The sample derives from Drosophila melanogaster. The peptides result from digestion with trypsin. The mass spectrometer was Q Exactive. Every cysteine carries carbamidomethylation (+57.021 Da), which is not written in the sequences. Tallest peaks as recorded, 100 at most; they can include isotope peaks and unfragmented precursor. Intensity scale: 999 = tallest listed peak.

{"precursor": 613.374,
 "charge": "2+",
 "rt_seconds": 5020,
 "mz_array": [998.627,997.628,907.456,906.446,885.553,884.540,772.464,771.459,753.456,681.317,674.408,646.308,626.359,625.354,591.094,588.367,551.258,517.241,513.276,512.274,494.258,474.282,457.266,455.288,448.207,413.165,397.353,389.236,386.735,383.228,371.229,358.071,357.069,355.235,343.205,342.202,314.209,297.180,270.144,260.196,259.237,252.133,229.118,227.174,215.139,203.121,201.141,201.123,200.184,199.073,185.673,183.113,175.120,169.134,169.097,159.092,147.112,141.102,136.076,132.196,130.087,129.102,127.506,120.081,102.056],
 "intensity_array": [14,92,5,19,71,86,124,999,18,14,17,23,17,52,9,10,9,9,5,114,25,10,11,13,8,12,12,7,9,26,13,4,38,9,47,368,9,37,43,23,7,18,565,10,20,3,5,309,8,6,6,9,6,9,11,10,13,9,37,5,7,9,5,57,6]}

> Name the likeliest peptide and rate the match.
DLLIPATLELK (almost certain, 99%)

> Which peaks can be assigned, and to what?
102.056: imm(E); 129.102: y1-H2O; 130.087: y1-NH3; 141.102: PA-CO internal; 147.112: y1; 169.097: PA internal; 201.123: a2; 215.139: TL internal; 227.174: LL internal; 229.118: b2; 252.133: PAT-H2O internal; 260.196: y2; 270.144: PAT internal; 314.209: a3; 342.202: b3; 343.205: b3 isotope; 371.229: y3-H2O; 383.228: IPAT internal; 389.236: y3; 455.288: b4; 457.266: TLEL internal; 512.274: PATLE internal; 513.276: PATLE internal isotope; 625.354: PATLEL internal; 626.359: PATLEL internal isotope; 674.408: y6; 753.456: y7-H2O; 771.459: y7; 772.464: y7 isotope; 884.540: y8; 997.628: y9; 998.627: y9 isotope